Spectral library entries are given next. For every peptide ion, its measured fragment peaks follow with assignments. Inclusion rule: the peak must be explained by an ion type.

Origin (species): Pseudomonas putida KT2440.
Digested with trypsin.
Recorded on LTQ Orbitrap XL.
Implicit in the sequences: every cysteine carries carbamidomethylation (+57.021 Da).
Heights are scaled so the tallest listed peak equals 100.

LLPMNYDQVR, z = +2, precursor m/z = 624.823
136.076[3] <immonium Y>
175.119[26] <y1>
199.180[48] <a2>
201.105[43] <int(PM-CO)>
227.175[10] <b2>
229.099[21] <int(PM)>
402.243[3] <y3>
455.265[3] <b4>
511.738[100] <y8²⁺>
680.334[8] <y5>
794.378[65] <y6>
925.420[32] <y7>
1022.470[57] <y8>
ID confidence: confident, 99%

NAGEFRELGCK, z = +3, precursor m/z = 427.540
120.081[49] <immonium F>
129.102[100] <y1-H2O>
130.086[39] <y1-NH3>
147.113[53] <y1>
158.092[33] <a2>
186.087[10] <b2>
364.165[9] <y3>
381.700[16] <y6²⁺>
455.234[11] <y7²⁺>
548.266[46] <y9²⁺>
583.786[14] <y10²⁺>
ID confidence: confident, 99%

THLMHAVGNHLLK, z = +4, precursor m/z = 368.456
110.072[100] <immonium H>
129.103[96] <y1-H2O>
130.087[32] <y1-NH3>
147.113[48] <y1>
239.114[20] <b2>
242.187[5] <y2-H2O>
251.151[2] <int(HL)>
260.197[10] <y2>
310.652[9] <b5²⁺>
352.199[19] <b3>
681.404[8] <y6>
ID confidence: confident, 99%